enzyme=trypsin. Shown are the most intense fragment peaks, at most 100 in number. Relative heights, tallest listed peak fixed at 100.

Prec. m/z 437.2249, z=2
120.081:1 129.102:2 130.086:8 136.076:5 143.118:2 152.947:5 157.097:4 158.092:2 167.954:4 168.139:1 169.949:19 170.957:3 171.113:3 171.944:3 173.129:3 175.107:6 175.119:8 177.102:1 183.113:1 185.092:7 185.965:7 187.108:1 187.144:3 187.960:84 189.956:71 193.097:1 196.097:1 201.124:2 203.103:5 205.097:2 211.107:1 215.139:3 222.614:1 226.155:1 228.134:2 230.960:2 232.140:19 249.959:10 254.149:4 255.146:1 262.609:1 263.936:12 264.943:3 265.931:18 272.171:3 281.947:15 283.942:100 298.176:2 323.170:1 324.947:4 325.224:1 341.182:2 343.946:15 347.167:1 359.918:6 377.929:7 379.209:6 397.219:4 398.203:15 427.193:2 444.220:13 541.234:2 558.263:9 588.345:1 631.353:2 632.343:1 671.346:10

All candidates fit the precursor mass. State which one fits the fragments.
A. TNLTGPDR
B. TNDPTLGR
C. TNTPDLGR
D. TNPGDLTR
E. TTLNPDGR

E, peptide TTLNPDGR. Tally of matched b and y ions: 3 for A, 3 for B, 2 for C, 1 for D and 8 for E.

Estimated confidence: 0.99
Interpreted peaks: {"158.092": "y1-NH3", "175.107": "a2", "175.119": "y1", "185.092": "b2-H2O", "203.103": "b2", "222.614": "y4^2", "232.140": "y2", "298.176": "b3-H2O", "347.167": "y3", "427.193": "y4-NH3", "444.220": "y4", "541.234": "y5-NH3", "558.263": "y5", "671.346": "y6"}